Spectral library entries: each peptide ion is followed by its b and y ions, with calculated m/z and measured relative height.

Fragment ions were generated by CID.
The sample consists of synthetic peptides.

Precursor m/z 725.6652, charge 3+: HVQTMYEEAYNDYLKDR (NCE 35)
<pre>
[237.135,13%] <b2>
[266.166,1%] <y4++>
[290.146,5%] <y2>
[299.144,1%] <b5++>
[347.698,13%] <y5++>
[365.193,2%] <b3>
[380.676,2%] <b6++>
[405.211,3%] <y6++>
[418.241,9%] <y3>
[445.197,3%] <b7++>
[462.233,5%] <y7++>
[466.241,7%] <b4>
[509.719,4%] <b8++>
[531.325,11%] <y4>
[543.764,13%] <y8++>
[545.237,5%] <b9++>
[579.283,21%] <y9++>
[597.281,16%] <b5>
[626.769,7%] <b10++>
[643.804,7%] <y10++>
[694.388,19%] <y5>
[708.326,36%] <y11++>
[741.304,4%] <b12++>
[760.345,12%] <b6>
[789.857,5%] <y12++>
[809.415,15%] <y6>
[822.835,2%] <b13++>
[855.377,7%] <y13++>
[879.377,2%] <b14++>
[889.387,14%] <b7>
[905.901,17%] <y14++>
[923.458,29%] <y7>
[943.425,2%] <b15++>
[969.931,100%] <y15++>
[1000.938,23%] <b16++>
[1018.430,15%] <b8>
[1019.465,45%] <y16++>
[1086.521,18%] <y8>
[1089.467,22%] <b9>
[1157.559,10%] <y9>
[1252.530,4%] <b10>
[1286.601,3%] <y10>
[1366.573,1%] <b11>
[1415.644,2%] <y11>
[1481.600,3%] <b12>
[1578.707,1%] <y12>
[1644.663,1%] <b13>
[1709.748,1%] <y13>
[1757.748,1%] <b14>
[1810.795,1%] <y14>
</pre>

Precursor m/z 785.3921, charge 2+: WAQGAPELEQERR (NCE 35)
<pre>
[258.124,14%] <b2>
[331.220,78%] <y2>
[386.182,49%] <b3>
[415.728,15%] <y6++>
[443.204,25%] <b4>
[460.263,5%] <y3>
[480.249,8%] <y7++>
[514.241,42%] <b5>
[528.775,80%] <y8++>
[564.294,31%] <y9++>
[588.321,80%] <y4>
[592.805,59%] <y10++>
[611.294,10%] <b6>
[656.834,66%] <y11++>
[692.352,82%] <y12++>
[698.336,17%] <b12++>
[717.364,11%] <y5>
[740.336,45%] <b7>
[830.448,100%] <y6>
[853.420,15%] <b8>
[959.490,9%] <y7>
[982.463,46%] <b9>
[1056.543,83%] <y8>
[1110.521,31%] <b10>
[1127.580,8%] <y9>
[1184.602,28%] <y10>
[1239.564,52%] <b11>
[1312.660,5%] <y11>
[1383.698,1%] <y12>
[1395.665,75%] <b12>
</pre>

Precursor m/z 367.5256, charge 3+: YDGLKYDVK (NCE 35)
<pre>
[147.113,13%] <y1>
[181.108,1%] <y3++>
[246.181,79%] <y2>
[262.639,7%] <y4++>
[279.098,40%] <b2>
[289.153,3%] <b5++>
[326.687,5%] <y5++>
[336.119,6%] <b3>
[361.208,18%] <y3>
[383.229,2%] <y6++>
[411.740,86%] <y7++>
[428.198,67%] <b7++>
[449.203,3%] <b4>
[469.253,100%] <y8++>
[477.732,1%] <b8++>
[524.271,8%] <y4>
[577.298,35%] <b5>
[652.366,1%] <y5>
[740.361,1%] <b6>
[822.472,1%] <y7>
[855.388,1%] <b7>
[954.457,1%] <b8>
</pre>

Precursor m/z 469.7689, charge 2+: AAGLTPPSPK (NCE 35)
<pre>
[143.081,5%] <b2>
[147.113,1%] <y1>
[200.103,10%] <b3>
[244.166,4%] <y2>
[263.155,1%] <y5++>
[313.187,37%] <b4>
[331.198,1%] <y3>
[370.221,2%] <y7++>
[398.732,5%] <y8++>
[414.235,52%] <b5>
[428.250,2%] <y4>
[434.250,4%] <y9++>
[511.287,1%] <b6>
[525.303,85%] <y5>
[608.340,2%] <b7>
[626.351,100%] <y6>
[695.372,4%] <b8>
[739.435,3%] <y7>
[792.425,1%] <b9>
[796.456,37%] <y8>
[867.493,1%] <y9>
</pre>